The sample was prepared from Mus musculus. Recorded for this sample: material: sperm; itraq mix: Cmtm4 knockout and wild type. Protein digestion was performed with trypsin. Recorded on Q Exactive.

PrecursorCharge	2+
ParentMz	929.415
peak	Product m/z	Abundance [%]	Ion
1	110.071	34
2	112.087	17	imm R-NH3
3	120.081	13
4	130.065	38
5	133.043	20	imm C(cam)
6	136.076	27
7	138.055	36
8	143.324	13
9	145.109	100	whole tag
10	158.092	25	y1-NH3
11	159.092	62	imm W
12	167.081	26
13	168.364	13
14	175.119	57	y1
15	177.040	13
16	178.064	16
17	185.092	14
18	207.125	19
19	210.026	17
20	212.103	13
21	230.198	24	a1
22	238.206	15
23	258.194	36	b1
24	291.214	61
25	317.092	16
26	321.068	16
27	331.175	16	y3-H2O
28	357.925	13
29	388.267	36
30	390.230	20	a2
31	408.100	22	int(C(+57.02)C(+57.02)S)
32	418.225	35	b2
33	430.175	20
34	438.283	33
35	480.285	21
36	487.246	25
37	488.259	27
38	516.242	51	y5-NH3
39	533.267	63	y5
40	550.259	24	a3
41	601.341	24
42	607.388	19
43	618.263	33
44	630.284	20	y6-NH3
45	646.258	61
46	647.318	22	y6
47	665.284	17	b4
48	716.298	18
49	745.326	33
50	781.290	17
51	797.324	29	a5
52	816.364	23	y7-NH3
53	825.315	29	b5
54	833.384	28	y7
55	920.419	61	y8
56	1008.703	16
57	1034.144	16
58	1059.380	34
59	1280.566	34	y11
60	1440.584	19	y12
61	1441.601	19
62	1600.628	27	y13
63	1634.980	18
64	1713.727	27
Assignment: (+144.10)-LC(+57.02)C(+57.02)SC(+57.02)ISWNPSSSR [confident, 99%]
Modified residues: an iTRAQ 4-plex tag on the N-terminus, carbamidomethylation on C2, carbamidomethylation on C3 and carbamidomethylation on C5; Protein match: Nucleoporin SEH1 (Seh1l, Q8R2U0); Position in protein: 163-176; Protein's organism: Mus musculus; Order not fixed by the main ion series: P10-S13